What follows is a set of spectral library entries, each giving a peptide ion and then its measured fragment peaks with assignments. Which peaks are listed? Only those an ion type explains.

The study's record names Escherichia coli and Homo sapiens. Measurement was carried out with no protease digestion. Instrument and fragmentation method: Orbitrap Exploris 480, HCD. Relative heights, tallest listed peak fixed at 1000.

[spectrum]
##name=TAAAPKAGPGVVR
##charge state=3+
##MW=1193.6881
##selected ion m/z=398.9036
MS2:
115.087 | 143 <internal-AA-CO>
129.066 | 43 <internal-AG>
141.103 | 32 <internal-AP-CO>
143.082 | 144 <internal-AA>
145.097 | 1000 <a2>
155.082 | 54 <b2-H2O>
158.093 | 32 <y1-NH3>
169.098 | 70 <internal-AP>
173.092 | 563 <b2>
175.119 | 162 <y1>
200.140 | 41 <internal-KA>
214.118 | 59 <internal-AAA>
226.155 | 371 <internal-PK>
240.135 | 35 <internal-AAP>
244.129 | 109 <b3>
264.170 | 81 <y5^2>
297.191 | 106 <internal-APK>
392.246 | 213 <y8^2>
430.280 | 40 <y4>
440.772 | 934 <y9^2>
476.291 | 186 <y10^2>
511.809 | 255 <y11^2>
527.335 | 145 <y5>
547.332 | 115 <y12^2>
584.352 | 471 <y6>
638.360 | 31 <y7-NH3>
655.389 | 964 <y7>
783.485 | 261 <y8>
880.542 | 201 <y9>
Reliability: firm, 99%

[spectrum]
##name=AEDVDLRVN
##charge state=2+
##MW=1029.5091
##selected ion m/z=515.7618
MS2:
133.062 | 73 <y1>
173.092 | 807 <a2>
201.087 | 499 <b2>
215.105 | 54 <y2-NH3>
227.067 | 45 <internal-ED-H2O>
245.077 | 107 <internal-ED>
316.114 | 422 <b3>
385.220 | 36 <internal-DLR>
388.232 | 93 <y3>
484.289 | 146 <y4-NH3>
501.317 | 506 <y4>
599.318 | 180 <y5-NH3>
616.342 | 677 <y5>
698.386 | 96 <y6-NH3>
715.409 | 256 <y6>
799.406 | 45 <b7>
812.438 | 51 <y7-H2O>
813.408 | 218 <y7-NH3>
830.437 | 1000 <y7>
941.479 | 59 <y8-H2O>
Reliability: firm, 99%